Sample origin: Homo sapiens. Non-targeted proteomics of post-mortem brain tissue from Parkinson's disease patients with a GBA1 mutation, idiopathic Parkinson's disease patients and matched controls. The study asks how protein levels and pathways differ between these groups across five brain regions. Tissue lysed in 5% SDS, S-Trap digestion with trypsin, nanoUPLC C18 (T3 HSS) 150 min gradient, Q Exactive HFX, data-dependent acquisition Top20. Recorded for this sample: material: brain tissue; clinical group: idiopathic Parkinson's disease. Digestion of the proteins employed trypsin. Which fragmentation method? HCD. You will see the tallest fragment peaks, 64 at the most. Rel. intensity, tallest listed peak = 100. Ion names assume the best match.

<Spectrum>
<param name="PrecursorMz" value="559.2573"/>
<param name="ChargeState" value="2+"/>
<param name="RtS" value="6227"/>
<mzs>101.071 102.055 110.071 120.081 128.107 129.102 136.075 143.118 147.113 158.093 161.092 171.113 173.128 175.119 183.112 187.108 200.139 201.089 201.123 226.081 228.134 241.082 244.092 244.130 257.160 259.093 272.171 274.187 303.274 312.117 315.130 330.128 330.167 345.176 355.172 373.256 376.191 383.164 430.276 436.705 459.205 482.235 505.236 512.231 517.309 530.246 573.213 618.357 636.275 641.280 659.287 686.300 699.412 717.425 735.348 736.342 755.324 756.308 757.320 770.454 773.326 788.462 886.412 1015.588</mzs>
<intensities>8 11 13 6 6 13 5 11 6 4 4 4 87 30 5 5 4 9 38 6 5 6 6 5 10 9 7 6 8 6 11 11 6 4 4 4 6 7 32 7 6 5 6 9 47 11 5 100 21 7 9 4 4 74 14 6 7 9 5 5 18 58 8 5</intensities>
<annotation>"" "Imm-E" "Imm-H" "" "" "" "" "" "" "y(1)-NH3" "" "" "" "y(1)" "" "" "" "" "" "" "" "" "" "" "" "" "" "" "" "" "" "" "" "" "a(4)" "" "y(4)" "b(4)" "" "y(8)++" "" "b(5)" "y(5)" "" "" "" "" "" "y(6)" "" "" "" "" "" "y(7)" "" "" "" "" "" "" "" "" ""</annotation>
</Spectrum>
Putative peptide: SGTHVMEGSGR
Confidence: 90%
PTMs: none; Molecular formula: C43H72N16O17S; Share of listed intensity explained: 14%; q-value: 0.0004; Observed mass: 1116.500 Da; Peptide ends: one end was not made by the enzyme